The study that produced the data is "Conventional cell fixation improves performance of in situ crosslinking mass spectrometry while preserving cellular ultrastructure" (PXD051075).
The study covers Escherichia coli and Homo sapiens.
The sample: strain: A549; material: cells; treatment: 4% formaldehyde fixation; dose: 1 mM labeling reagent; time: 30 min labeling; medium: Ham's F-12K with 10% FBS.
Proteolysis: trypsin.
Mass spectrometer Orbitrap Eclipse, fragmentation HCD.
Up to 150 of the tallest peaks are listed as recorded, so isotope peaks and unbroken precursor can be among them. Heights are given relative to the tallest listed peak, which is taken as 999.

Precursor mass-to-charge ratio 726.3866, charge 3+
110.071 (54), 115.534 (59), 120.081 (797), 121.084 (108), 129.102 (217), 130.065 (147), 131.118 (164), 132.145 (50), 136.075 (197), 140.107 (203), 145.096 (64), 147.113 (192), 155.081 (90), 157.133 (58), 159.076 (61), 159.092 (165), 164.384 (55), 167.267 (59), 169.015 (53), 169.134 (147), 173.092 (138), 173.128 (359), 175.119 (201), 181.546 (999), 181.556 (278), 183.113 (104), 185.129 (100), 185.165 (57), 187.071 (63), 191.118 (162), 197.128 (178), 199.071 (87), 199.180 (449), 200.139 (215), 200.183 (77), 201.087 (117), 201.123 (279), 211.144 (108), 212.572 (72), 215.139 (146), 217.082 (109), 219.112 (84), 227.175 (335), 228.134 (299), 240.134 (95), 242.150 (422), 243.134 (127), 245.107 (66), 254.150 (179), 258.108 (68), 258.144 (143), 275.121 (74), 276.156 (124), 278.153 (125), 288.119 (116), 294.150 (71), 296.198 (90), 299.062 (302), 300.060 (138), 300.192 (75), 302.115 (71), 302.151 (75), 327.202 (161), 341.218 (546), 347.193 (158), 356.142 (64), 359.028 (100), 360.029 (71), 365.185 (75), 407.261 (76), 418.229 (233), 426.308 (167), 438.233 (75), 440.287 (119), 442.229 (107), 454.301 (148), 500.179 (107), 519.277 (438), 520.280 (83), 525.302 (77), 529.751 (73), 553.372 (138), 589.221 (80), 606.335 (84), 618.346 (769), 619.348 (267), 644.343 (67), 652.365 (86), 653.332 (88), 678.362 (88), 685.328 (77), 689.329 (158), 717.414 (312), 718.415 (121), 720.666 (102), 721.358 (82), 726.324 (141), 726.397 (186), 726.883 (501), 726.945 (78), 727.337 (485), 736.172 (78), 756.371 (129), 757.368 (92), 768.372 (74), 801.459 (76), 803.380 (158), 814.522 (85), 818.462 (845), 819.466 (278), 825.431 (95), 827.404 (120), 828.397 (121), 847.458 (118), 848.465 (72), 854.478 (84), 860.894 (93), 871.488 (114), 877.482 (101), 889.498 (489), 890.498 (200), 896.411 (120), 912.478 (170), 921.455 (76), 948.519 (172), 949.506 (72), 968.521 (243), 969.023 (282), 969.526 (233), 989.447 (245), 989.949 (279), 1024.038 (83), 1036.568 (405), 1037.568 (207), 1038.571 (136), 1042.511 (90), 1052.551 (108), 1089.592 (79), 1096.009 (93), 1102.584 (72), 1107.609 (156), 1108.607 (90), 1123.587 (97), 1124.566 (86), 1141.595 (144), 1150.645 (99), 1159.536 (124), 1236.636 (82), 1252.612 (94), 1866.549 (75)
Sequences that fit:
1) LINLVDWSEAFATVVTAAEK	high
Molecular formula: C100H157N23O31; Calculated monoisotopic mass: 2176.1416 Da; Mass error: -1.7 ppm; Share of listed intensity explained: 50%; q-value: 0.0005; Species: Homo sapiens; Order not fixed by the main ion series: D6-W7, S8-E9
Annotation: 120.081 F immonium, 121.084 F immonium iso1, 129.102 y(1)-H2O+, 145.096 internal-AT-CO, 147.113 y(1)+, 155.081 internal-AT-H2O, 159.092 W immonium, 173.092 internal-AT, 173.128 internal-TV-CO, 183.113 internal-TV-H2O, 191.118 internal-AF-CO, 199.071 internal-SE-H2O, 199.180 a(2)+, 200.139 internal-IN-CO, 200.183 a(2)+ iso1, 201.087 internal-EA, 201.123 internal-TV, 217.082 internal-SE, 219.112 internal-AF, 227.175 b(2)+, 228.134 internal-IN, 258.144 y(2)-H2O+, 276.156 y(2)+, 288.119 internal-SEA, 300.192 internal-TVV, 302.115 internal-DW, 327.202 internal-NLV, 341.218 b(3)+, 347.193 y(3)+, 418.229 y(4)+, 426.308 a(4)+, 440.287 internal-INLV, 442.229 internal-NLVD, 454.301 b(4)+, 519.277 y(5)+, 520.280 y(5)+ iso1, 553.372 b(5)+, 618.346 y(6)+, 619.348 y(6)+ iso1, 653.332 y(13)-H2O++, 717.414 y(7)+, 718.415 y(7)+ iso1, 818.462 y(8)+, 819.466 y(8)+ iso1, 854.478 b(7)+, 871.488 y(9)-H2O+, 889.498 y(9)+, 890.498 y(9)+ iso1, 1036.568 y(10)+, 1037.568 y(10)+ iso1, 1038.571 y(10)+ iso2, 1052.551 b(9)-H2O+, 1089.592 y(11)-H2O+, 1107.609 y(11)+, 1108.607 y(11)+ iso1, 1123.587 b(10)-H2O+, 1124.566 b(10)-NH3+, 1141.595 b(10)+